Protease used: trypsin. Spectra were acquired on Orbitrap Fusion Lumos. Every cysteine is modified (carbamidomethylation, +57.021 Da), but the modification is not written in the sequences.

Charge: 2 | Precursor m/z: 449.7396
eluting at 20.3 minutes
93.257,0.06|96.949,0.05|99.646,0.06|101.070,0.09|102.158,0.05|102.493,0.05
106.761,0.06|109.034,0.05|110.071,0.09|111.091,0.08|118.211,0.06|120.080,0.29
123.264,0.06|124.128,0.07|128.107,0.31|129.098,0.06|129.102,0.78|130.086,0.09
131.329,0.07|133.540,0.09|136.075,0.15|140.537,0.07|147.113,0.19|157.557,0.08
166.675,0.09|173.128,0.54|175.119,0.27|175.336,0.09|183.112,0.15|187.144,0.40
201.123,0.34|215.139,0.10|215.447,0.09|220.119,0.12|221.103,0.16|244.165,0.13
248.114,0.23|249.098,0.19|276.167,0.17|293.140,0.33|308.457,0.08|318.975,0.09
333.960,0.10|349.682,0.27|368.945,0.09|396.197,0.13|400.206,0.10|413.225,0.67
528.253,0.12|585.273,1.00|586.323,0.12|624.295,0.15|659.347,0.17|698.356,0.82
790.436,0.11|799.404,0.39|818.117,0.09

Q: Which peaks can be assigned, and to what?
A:
175.119 y1 +R
276.167 y2 +T
413.225 y3 +H
528.253 y4 +N[Deamidated]
585.273 y5 +G
293.140 y5(2+)
698.356 y6 +L
349.682 y6(2+)
799.404 y7 +T
400.206 y7(2+)
201.123 b2 +VT
396.197 y3-NH3
183.112 b2-H2O
173.128 a2
187.144 internal-TL-CO
215.139 internal-TL
110.071 imm. H

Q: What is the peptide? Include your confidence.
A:
1) VTLGN[Deamidated]HTR [99%]

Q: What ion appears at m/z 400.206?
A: Assignment for m/z 400.206: y7(2+), i.e. the last 7 residues (TLGNHTR), charge 2+.

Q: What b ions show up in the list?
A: b2.